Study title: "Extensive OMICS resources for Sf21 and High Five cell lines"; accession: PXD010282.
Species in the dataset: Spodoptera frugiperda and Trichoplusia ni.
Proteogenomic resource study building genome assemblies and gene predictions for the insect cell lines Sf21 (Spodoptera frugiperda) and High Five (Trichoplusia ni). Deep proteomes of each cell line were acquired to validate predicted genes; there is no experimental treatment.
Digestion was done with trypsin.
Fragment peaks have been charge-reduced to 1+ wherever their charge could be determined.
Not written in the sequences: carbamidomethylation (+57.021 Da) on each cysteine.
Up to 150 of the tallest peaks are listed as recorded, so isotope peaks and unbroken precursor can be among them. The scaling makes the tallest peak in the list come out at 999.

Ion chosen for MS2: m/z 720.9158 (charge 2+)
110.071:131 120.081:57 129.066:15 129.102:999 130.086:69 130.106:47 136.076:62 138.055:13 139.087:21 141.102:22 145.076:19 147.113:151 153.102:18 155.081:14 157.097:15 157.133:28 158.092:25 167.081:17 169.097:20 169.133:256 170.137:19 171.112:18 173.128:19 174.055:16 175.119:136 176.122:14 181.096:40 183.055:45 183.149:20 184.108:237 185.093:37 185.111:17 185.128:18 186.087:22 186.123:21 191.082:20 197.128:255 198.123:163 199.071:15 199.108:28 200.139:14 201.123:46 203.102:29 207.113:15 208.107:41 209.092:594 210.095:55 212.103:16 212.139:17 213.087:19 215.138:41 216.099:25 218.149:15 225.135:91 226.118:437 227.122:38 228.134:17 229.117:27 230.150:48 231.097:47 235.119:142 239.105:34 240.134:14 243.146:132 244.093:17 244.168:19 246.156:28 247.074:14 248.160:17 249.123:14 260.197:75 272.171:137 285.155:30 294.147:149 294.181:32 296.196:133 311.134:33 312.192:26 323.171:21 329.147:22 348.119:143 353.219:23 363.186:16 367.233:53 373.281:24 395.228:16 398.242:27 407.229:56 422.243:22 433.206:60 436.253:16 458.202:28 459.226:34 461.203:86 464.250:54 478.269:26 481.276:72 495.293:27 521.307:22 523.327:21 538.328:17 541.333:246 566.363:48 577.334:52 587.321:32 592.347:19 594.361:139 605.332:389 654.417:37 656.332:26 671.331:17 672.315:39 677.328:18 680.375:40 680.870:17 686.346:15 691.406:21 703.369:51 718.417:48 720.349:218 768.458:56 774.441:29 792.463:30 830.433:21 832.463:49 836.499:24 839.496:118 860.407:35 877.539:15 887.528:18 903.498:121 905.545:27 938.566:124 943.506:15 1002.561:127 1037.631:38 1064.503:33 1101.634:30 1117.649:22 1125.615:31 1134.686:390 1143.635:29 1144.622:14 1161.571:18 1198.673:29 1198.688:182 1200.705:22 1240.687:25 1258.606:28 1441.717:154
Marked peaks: 129.102 [y1-H2O] | 130.086 [y1-NH3] | 130.106 [y1-H2O iso1] | 147.113 [y1] | 225.135 [b2-H2O] | 226.118 [b2-NH3] | 227.122 [b2-NH3 iso1] | 230.150 [y2-CH4SO] | 243.146 [b2] | 285.155 [VAN internal] | 294.147 [y2] | 294.181 [LPT-H2O internal] | 296.196 [PVV internal] | 312.192 [LPT internal] | 323.171 [b3-NH3] | 367.233 [PVVA internal] | 398.242 [VANL internal] | 407.229 [y3] | 422.243 [b4-NH3] | 459.226 [PTIM(+15.99) internal] | 481.276 [PVVAN internal] | 521.307 [b5-NH3] | 541.333 [y5-CH4SO] | 587.321 [y5-H2O] | 592.347 [b6-NH3] | 594.361 [PVVANL internal] | 605.332 [y5] | 654.417 [y6-CH4SO] | 718.417 [y6] | 768.458 [y7-CH4SO] | 832.463 [y7] | 836.499 [b8] | 839.496 [y8-CH4SO] | 903.498 [y8] | 938.566 [y9-CH4SO] | 1002.561 [y9] | 1037.631 [y10-CH4SO] | 1101.634 [y10] | 1134.686 [y11-CH4SO] | 1198.688 [y11]
Sequence: NKPVVANLPTIM(+15.99)K
How sure: 0.99
Not ruled out: -
Formula: C64H113N17O18S | Bonds covered: 10 of 12 | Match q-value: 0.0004 | Measured neutral mass: 1439.817 Da | Stretches of unproven order: N1-K2, P9-T10